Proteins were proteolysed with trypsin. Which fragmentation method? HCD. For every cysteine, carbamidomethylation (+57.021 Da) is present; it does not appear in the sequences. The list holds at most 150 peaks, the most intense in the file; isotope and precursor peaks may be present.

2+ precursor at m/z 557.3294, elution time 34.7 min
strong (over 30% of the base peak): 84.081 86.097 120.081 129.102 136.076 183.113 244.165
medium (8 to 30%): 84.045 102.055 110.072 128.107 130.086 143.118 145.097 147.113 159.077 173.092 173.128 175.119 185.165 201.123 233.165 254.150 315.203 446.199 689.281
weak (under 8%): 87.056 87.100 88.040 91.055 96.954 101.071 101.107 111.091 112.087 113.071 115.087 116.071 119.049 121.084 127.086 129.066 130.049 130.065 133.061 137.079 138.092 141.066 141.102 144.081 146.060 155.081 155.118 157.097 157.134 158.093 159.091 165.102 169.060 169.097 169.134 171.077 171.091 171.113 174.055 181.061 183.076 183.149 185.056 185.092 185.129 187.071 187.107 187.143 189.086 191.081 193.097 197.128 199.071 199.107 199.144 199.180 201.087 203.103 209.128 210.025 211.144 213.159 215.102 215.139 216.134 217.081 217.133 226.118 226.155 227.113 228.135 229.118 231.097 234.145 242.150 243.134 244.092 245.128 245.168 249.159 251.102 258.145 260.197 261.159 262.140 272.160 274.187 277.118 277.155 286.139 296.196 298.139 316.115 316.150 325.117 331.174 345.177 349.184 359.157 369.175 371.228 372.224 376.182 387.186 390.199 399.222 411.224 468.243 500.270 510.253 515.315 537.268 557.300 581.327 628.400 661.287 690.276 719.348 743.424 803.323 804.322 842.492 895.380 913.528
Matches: {"VTAVDLSLAPK": "99%"}
Modified residues: none
Molecular formula: C50H88N12O16
Calculated mass: 1112.6441 Da
Share of listed intensity explained: 43%
Backbone bonds with an ion: 8 of 10
Assigned peaks: 84.081 is imm K-NH3, 86.097 is imm L/I, 87.100 is imm L/I 13C, 88.040 is imm D, 101.107 is imm K, 129.102 is y1-H2O, 130.086 is y1-NH3, 147.113 is y1, 173.128 is a2, 183.113 is b2-H2O, 201.123 is b2, 226.155 is y2-H2O, 244.165 is y2, 245.168 is y2 13C, 249.159 is y5-H2O^2+, 254.150 is b3-H2O, 272.160 is b3, 286.139 is AVD internal, 298.139 is DLS-H2O internal, 315.203 is y3, 316.150 is DLS internal, 371.228 is b4, 372.224 is y7^2+, 387.186 is TAVD internal, 399.222 is AVDL internal, 468.243 is b5-H2O, 515.315 is y5, 581.327 is b6-H2O, 628.400 is y6, 743.424 is y7, 842.492 is y8, 913.528 is y9